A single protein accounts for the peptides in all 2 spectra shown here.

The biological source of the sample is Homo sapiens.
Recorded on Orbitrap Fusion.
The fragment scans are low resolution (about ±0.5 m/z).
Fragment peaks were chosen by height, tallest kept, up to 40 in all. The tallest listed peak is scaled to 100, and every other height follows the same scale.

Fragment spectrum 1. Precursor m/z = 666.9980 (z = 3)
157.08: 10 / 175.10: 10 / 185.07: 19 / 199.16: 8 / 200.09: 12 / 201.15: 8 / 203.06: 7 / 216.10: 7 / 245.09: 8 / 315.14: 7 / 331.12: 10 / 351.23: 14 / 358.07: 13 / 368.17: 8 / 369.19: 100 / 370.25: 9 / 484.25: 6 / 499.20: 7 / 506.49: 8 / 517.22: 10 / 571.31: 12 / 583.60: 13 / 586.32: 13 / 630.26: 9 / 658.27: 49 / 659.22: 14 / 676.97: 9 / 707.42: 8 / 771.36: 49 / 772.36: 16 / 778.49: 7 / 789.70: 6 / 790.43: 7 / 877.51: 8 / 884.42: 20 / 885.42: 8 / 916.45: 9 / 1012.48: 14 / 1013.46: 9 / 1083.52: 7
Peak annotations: 185.07 [y1]; 369.19 [y3]; 484.25 [y4]; 571.31 [y5]; 658.27 [y6]; 771.36 [y7]; 884.42 [y8]; 1012.48 [y9]; 1083.52 [y10]; 203.06 [b2]; 331.12 [b3]; 517.22 [b5]; 630.26 [b6]; 916.45 [b9]; 351.23 [y3-H2O]; 790.43 [y15-H2O²⁺]; 499.20 [b5-H2O]; 175.10 [a2]; 370.25 [y3+i]; 659.22 [y6+i]; 772.36 [y7+i]; 885.42 [y8+i]; 1013.46 [y9+i]
Suggested sequence: AMQADISQAAQILSSDPSR(+10.01)
Reliability: 0.99

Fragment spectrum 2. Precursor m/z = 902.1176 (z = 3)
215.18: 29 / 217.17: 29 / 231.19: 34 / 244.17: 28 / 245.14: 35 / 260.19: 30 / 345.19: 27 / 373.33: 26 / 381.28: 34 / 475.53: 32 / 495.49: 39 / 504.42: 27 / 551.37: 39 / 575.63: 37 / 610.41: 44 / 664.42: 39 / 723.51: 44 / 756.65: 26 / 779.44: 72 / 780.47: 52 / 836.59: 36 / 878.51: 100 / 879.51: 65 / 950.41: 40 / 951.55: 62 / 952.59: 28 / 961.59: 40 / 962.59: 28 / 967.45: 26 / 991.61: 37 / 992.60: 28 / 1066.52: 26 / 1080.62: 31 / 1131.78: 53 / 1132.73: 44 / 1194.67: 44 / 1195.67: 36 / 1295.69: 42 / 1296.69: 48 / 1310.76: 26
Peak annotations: 495.49 [y4]; 610.41 [y5]; 723.51 [y6]; 836.59 [y7]; 951.55 [y8]; 1080.62 [y9]; 1194.67 [y10]; 1295.69 [y11]; 373.33 [b3]; 967.45 [b8]; 1066.52 [b9]; 1296.69 [b11]; 991.61 [b17²⁺]; 950.41 [b8-NH3]; 345.19 [a3]; 952.59 [y8+i]; 1195.67 [y10+i]
Suggested sequence: QEDK(+8.01)DDLDVTELTNEDLLDQLVK(+8.01)
Reliability: 0.99

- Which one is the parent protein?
  Lamina-associated polypeptide 2, isoform alpha (TMPO, P42166).

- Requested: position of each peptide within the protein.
  QEDKDDLDVTELTNEDLLDQLVK (104-126), AMQADISQAAQILSSDPSR (592-610).

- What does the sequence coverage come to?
  42 of the 694 residues, or 6%.